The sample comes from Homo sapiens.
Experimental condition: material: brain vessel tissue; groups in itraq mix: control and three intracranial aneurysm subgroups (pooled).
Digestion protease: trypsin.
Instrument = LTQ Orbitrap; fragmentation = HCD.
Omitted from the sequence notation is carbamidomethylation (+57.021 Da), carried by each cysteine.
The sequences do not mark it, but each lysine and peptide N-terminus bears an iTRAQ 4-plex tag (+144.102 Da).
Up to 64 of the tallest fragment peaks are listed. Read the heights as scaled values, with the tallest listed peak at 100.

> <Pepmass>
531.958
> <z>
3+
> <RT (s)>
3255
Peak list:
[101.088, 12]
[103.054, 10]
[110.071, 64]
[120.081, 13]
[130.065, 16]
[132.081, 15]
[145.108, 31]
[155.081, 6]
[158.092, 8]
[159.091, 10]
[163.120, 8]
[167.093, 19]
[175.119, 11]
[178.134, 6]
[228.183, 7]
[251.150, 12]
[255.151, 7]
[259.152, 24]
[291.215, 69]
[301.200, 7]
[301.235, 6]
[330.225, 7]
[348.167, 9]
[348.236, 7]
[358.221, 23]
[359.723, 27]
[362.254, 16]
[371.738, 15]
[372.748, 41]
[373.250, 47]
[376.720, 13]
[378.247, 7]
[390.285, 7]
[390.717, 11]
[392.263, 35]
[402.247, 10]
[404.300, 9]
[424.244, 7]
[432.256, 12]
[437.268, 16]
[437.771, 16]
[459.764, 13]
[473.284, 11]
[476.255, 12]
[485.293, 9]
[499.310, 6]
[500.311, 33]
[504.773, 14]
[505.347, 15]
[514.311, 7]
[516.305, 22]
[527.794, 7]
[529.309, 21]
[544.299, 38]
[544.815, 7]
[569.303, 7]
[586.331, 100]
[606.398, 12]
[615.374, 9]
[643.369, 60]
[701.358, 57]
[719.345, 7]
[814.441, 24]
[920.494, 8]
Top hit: NVWVHLDGPGVTR
ID confidence: 0.99
Mods: only the fixed ones; Explained intensity: 49%; Bond coverage: 10 of 12; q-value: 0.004; Protein match: Coagulation factor XIII A chain (F13A1, P00488); Residues: 663-675; Precursor neutral mass: 1592.852 Da; Order not shown by the fragments: G10-T12
Fragment ions: {"y1": 175.119, "y4": 432.256, "y5": 529.309, "y6": 586.331, "y7": 701.358, "y8": 814.441, "y9 2+": 476.255, "b1": 259.152, "b2": 358.221, "b3": 544.299, "b4": 643.369, "b5 2+": 390.717, "b7 2+": 504.773, "y1-NH3": 158.092, "y6-NH3": 569.303, "a2": 330.225, "a3": 516.305, "a4": 615.374, "internal GP": 155.081, "internal HL": 251.150, "Imm-H": 110.071, "Imm-W": 159.091, "intact tag": 145.108}